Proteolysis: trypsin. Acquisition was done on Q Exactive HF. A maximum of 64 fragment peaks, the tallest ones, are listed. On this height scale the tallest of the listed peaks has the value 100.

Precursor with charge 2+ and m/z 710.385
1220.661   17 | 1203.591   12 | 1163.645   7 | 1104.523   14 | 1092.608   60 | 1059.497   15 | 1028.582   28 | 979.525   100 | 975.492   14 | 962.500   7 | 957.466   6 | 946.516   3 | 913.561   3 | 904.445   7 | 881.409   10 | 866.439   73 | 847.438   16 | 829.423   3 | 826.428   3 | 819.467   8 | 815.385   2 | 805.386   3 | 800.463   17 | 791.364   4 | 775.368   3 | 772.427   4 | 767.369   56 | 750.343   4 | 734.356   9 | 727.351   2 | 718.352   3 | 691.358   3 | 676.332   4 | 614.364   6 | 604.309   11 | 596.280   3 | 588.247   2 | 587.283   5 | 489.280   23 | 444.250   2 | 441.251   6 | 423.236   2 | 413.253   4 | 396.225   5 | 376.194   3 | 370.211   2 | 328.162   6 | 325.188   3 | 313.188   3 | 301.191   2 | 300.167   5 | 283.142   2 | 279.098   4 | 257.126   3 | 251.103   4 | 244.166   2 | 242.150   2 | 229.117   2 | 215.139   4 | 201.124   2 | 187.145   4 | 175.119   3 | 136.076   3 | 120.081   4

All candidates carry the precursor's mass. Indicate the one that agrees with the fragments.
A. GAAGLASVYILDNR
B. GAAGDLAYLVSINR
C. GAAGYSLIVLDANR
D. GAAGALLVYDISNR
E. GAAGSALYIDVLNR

Candidate D.

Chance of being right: 0.99
Annotation: 136.076 imm. Y | 175.119 y1 | 201.124 internal-IS | 229.117 internal-DI | 242.150 internal-GAL | 251.103 internal-YD-CO | 257.126 b4 | 279.098 internal-YD | 300.167 a5 | 313.188 internal-AGAL | 328.162 b5 | 376.194 y3 | 413.253 a6 | 423.236 b6-H2O | 441.251 b6 | 489.280 y4 | 587.283 y5-NH3 | 604.309 y5 | 750.343 y6-NH3 | 767.369 y6 | 866.439 y7 | 962.500 y8-NH3 | 979.525 y8 | 1092.608 y9 | 1163.645 y10 | 1220.661 y11